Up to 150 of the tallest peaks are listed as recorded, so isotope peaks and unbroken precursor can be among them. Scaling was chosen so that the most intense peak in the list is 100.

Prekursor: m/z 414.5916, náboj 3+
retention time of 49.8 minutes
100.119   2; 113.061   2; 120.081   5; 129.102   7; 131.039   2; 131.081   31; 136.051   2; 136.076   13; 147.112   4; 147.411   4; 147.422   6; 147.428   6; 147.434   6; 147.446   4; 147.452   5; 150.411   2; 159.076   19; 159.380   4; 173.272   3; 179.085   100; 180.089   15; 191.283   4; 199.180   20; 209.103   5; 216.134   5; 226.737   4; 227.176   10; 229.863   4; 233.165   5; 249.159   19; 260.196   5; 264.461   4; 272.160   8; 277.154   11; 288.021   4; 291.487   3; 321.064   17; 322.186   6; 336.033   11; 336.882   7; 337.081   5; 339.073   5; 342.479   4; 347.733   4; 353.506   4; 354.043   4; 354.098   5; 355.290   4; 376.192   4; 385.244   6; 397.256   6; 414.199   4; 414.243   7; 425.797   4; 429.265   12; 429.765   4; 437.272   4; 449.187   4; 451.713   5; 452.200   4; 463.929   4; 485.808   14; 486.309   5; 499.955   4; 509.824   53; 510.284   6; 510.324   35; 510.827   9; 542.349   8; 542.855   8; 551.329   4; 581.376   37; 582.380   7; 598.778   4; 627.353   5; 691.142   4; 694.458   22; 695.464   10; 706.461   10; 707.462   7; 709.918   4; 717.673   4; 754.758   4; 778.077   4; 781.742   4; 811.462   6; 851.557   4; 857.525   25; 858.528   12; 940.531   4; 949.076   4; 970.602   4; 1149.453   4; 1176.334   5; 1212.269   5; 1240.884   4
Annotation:
| m/z | ion |
|---|---|
| 147.112 | y1 |
| 260.196 | y2 |
| 397.256 | y3 |
| 581.376 | y5 |
| 694.458 | y6 |
| 347.733 | y6^2+ |
| 857.525 | y7 |
| 429.265 | y7^2+ |
| 970.602 | y8 |
| 485.808 | y8^2+ |
| 542.349 | y9^2+ |
| 159.076 | b2 |
| 272.160 | b3 |
| 385.244 | b4 |
| 129.102 | y1-18 |
| 131.081 | a2 |
| 322.186 | int ALH |
| 136.076 | imm(Y) |
| 429.765 | y7^2+ isotope |
| 486.309 | y8^2+ isotope |
| 542.855 | y9^2+ isotope |
| 582.380 | y5 isotope |
| 695.464 | y6 isotope |
| 858.528 | y7 isotope |
Candidate sequences: {"SALLYIALHLK": 0.99}
Theoretical neutral mass: 1240.7543 Da

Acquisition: Sample conditions: run type: standard. Fragmentation mode: HCD. These are synthetic peptides, not a digest.